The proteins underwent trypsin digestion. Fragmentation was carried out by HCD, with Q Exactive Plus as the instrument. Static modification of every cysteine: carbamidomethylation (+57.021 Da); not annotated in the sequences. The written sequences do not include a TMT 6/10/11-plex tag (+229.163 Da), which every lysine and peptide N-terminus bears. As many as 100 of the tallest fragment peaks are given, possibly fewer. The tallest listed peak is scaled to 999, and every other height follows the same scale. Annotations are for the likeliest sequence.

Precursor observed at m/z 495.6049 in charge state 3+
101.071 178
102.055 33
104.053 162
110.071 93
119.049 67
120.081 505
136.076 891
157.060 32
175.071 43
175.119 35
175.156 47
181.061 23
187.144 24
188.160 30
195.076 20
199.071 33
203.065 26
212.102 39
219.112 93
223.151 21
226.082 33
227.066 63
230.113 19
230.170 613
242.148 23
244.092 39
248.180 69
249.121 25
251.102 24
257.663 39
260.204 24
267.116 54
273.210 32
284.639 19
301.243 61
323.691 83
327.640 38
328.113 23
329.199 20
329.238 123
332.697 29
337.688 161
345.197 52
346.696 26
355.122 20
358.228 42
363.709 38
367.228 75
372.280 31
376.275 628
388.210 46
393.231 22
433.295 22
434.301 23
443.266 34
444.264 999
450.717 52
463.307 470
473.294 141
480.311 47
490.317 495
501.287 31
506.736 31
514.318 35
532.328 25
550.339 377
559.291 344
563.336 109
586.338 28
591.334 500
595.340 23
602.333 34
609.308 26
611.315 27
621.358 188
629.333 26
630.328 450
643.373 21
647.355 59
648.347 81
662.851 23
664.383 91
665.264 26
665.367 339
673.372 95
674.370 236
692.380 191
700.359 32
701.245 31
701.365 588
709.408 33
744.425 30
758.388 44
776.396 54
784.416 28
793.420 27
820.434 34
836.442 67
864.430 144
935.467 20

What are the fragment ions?
imm Q (101.071), imm F (120.081), internal-SS-H2O (157.060), internal-SS (175.071), internal-DS (203.065), internal-TQ-H2O (212.102), y2-H2O++ (223.151), internal-TQ (230.113), tag ion (230.170), internal-QD (244.092), internal-FT (249.121), a1 (301.243), b1 (329.238), y1 (376.275), y5-H2O++ (388.210), b2 (444.264), y2 (463.307), y3-H2O (532.328), y3 (550.339), a3 (563.336), b3 (591.334), y4-H2O (647.355), a4 (664.383), y4 (665.367), b4-H2O (674.370), b4 (692.380), y5-NH3 (776.396), y5 (793.420), b5 (820.434), b6 (935.467)

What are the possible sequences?
VDFTQDSSK
Estimated probability: 99%

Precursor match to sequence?
Against the calculated m/z of 495.6047, the error is +0.3 ppm.